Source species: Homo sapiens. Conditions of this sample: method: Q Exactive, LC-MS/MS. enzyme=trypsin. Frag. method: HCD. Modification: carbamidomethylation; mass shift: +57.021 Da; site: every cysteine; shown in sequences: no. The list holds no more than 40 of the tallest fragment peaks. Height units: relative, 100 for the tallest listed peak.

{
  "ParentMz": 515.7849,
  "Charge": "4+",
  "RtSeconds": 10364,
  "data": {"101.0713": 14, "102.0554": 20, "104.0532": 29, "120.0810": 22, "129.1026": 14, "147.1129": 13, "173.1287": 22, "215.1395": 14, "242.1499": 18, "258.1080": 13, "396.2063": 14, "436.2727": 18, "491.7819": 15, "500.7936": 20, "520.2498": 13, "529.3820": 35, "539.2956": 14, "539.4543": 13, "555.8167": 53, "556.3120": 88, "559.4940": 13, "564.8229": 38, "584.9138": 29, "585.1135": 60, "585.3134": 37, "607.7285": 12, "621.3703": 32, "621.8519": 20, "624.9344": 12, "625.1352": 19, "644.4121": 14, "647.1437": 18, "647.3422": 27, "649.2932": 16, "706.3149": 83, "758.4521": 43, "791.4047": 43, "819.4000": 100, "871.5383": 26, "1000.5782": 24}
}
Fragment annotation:
mz,ion
147.1129,y1
529.3820,y4
644.4121,y5
758.4521,y6
871.5383,y7
436.2727,y7++
1000.5782,y8
500.7936,y8++
564.8229,y9++
621.3703,y10++
520.2498,b4
649.2932,b5
706.3149,b6
819.4000,b7
129.1026,y1-H2O
555.8167,y9-H2O++
556.3120,y9-NH3++
791.4047,a7
242.1499,internal IQ
258.1080,internal QE
101.0713,imm Q
102.0554,imm E
120.0810,imm F
ID: FRDTEGLIQEINDLRLK (secure, 99%)
Mods: none
Backbone bonds with an ion: 11 of 16
From protein: Liprin-beta-1 (PPFIBP1, Q86W92)
Neutral mass: 2059.110 Da